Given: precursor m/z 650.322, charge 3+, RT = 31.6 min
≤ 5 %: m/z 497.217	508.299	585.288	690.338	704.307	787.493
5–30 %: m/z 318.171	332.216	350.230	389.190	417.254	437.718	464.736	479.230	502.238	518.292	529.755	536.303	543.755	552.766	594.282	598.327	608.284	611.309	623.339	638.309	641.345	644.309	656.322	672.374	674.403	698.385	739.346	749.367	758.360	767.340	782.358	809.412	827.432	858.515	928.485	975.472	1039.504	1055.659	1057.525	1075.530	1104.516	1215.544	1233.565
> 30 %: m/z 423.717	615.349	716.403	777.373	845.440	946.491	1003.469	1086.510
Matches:
1. HVLWSN[Ammonia-loss]GPETETPTVGNK 75%
Precursor neutral mass: 1947.944 Da
Matched peaks:
417.254  y4
518.292  y5
615.349  y6
716.403  y7
845.440  y8
946.491  y9
1075.530  y10
536.303  b4
623.339  b5
777.373  b7
389.190  b7^2+
437.718  b8^2+
1003.469  b9
502.238  b9^2+
1104.516  b10
552.766  b10^2+
1233.565  b11
598.327  y6-NH3
698.385  y7-H2O
827.432  y8-H2O
928.485  y9-H2O
464.736  y9-H2O^2+
1057.525  y10-H2O
529.755  y10-NH3^2+
1086.510  b10-H2O
543.755  b10-H2O^2+
1215.544  b11-H2O
608.284  b11-H2O^2+
975.472  a9

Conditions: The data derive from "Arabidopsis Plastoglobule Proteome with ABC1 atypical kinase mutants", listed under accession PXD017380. Biological source: Arabidopsis thaliana. Conditions of this sample: strain: Col-0; time: 2.5 weeks growth; medium: soil, 16 hour photoperiod. Cleavage enzyme: trypsin. Measurements were performed with Q Exactive as the instrument.